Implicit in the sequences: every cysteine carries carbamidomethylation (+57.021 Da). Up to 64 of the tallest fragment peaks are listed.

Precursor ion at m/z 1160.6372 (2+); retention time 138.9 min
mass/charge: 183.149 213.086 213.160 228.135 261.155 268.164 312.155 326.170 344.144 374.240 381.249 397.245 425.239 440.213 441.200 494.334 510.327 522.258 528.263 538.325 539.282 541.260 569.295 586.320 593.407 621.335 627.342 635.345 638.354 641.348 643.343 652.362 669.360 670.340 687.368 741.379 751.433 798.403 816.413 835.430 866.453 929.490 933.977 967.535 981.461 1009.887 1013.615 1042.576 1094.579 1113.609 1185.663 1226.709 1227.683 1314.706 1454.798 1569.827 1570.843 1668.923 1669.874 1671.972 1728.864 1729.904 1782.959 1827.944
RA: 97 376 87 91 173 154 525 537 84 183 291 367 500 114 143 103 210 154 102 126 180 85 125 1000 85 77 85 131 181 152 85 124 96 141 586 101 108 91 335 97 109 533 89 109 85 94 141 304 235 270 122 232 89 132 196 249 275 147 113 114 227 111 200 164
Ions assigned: [(261.155, "y2 +NK"), (374.240, "y3 +L"), (586.320, "y5 +PD"), (687.368, "y6 +T"), (816.413, "y7 +E"), (929.490, "y8 +L"), (1042.576, "y9 +L"), (1113.609, "y10 +A"), (1226.709, "y11 +L"), (1454.798, "y13 +EV"), (1569.827, "y14 +D"), (1668.923, "y15 +V"), (1782.959, "y16 +N"), (326.170, "b3 +LPD"), (425.239, "b4 +V"), (538.325, "b5 +L"), (652.362, "b6 +N"), (751.433, "b7 +V"), (866.453, "b8 +D"), (1094.579, "b10 +EV"), (569.295, "y5-17"), (669.360, "y6-18"), (670.340, "y6-17"), (798.403, "y7-18"), (635.345, "b6-17"), (183.149, "a2"), (397.245, "a4"), (510.327, "a5"), (213.086, "int PD"), (213.160, "int VL"), (228.135, "int LN"), (312.155, "int PDV"), (344.144, "int VDE"), (440.213, "int PDLN"), (539.282, "int PDVLN"), (638.354, "int PDVLNV"), (1570.843, "y14 isotope")]
Suggested sequence: LPDVLNVDEVLALLETPDLNK
Certainty: 0.99
Runners-up: n/a
Calculated mass: 2319.2573 Da; Precursor mass error: +1.1 ppm; Cleavages seen: 15 of 20; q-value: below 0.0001; Measured neutral mass: 2319.260 Da

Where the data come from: The sample was taken from Staphylococcus aureus. The protease used was trypsin. The instrument in this experiment was Orbitrap Fusion Lumos.